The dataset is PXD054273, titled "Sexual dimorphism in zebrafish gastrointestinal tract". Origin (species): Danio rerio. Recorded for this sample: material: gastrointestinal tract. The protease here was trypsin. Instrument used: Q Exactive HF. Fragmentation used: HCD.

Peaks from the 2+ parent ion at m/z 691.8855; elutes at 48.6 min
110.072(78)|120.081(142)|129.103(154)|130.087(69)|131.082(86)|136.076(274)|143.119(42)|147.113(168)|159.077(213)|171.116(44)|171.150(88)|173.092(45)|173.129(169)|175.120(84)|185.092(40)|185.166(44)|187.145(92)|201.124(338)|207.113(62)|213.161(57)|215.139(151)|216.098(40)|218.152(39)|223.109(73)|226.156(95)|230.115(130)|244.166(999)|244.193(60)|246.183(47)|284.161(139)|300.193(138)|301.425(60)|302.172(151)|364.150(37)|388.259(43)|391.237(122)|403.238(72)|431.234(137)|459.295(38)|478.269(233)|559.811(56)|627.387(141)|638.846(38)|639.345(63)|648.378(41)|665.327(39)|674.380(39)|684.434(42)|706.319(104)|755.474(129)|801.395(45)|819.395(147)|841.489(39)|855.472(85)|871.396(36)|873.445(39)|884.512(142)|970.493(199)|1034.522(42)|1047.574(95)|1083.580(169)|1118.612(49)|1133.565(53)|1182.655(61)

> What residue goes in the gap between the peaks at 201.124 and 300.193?
The observed gap, 99.069, agrees with the residue mass of valine (V), 99.068.

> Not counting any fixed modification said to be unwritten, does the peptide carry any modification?
No, none to report.

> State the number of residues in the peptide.
14 residues long.

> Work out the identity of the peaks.
201.124 (b2), 970.493 (y10), 173.129 (a2), 1083.580 (y11), 147.113 (y1), 129.103 (y1-H2O), 627.387 (y7), 300.193 (b3), 855.472 (y9), 130.087 (y1-NH3), 1182.655 (y12), 388.259 (y4), 1034.522 (b11-H2O), 648.378 (y13++), 218.152 (y2), 459.295 (y5)

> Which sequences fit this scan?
{"SLVLDNNPAAGLAK": 0.99}

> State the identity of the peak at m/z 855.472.
That peak, m/z 855.472, is y9: the last 9 residues (NNPAAGLAK), charge 1+.

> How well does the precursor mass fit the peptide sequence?
The theoretical m/z is 691.8855, which gives an error of -0.1 ppm.